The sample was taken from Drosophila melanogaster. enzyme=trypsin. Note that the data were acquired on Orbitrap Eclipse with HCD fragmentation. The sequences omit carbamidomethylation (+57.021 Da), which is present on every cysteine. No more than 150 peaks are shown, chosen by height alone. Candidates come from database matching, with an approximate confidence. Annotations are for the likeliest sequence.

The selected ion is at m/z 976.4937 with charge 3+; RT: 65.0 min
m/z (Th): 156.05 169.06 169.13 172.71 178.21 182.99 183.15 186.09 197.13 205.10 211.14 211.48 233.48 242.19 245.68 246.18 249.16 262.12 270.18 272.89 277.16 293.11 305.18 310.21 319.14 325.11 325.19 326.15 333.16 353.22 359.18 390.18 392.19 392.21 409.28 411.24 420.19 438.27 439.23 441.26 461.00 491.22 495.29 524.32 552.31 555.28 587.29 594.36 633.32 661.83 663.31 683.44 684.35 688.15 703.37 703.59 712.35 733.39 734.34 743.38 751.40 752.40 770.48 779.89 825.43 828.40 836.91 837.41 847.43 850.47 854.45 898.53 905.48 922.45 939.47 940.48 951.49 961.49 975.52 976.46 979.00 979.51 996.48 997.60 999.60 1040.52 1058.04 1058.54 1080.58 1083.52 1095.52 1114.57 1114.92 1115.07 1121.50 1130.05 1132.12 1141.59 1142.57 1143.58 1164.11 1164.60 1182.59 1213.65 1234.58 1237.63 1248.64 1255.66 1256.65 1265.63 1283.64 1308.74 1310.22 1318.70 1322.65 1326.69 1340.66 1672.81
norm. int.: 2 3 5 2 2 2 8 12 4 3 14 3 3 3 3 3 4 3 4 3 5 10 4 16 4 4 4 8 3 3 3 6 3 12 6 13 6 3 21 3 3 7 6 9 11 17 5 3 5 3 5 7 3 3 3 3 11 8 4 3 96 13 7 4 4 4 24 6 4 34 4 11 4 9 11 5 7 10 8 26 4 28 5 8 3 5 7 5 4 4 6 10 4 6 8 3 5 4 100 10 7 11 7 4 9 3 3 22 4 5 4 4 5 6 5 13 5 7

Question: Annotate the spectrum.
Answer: 169.13 = internal VP-CO | 186.09 = internal NA | 197.13 = internal VP | 205.10 = internal GF | 249.16 = internal IY-CO | 262.12 = internal FN | 277.16 = internal IY | 293.11 = internal YQ[+0.9840] | 305.18 = y3 | 319.14 = internal GFN | 325.19 = internal PGGI | 326.15 = b5 | 333.16 = internal FNA | 390.18 = internal GFNA | 392.21 = y4 | 411.24 = a6 | 420.19 = internal TGFN | 438.27 = internal PGGII | 439.23 = b6 | 524.32 = a7 | 552.31 = b7 | 555.28 = y5 | 684.35 = a8 | 712.35 = b8 | 733.39 = y7-H2O | 751.40 = y7 | 752.40 = y7 M+1 | 850.47 = y8 | 922.45 = b10-NH3 | 939.47 = b10 | 940.48 = b10 M+1 | 961.49 = y9-H2O | 979.51 = y9 | 996.48 = b11 | 1083.52 = b12 | 1142.57 = y10 | 1143.58 = y10 M+1 | 1182.59 = b13 | 1255.66 = y11 | 1256.65 = y11 M+1 | 1265.63 = b14-H2O | 1283.64 = b14 | 1322.65 = b15-H2O | 1326.69 = y12 | 1340.66 = b15 | 1672.81 = b18

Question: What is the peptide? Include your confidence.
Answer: GGPGGIICNIGSVTGFNAIYQ[+0.9840]VPVYSGTK (prob. 0.99)

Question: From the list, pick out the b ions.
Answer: b5, b6, b7, b8, b10, b11, b12, b13, b14, b15 and b18.

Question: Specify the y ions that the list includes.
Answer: y3, y4, y5, y7, y8, y9, y10, y11 and y12.

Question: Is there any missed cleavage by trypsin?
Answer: None present.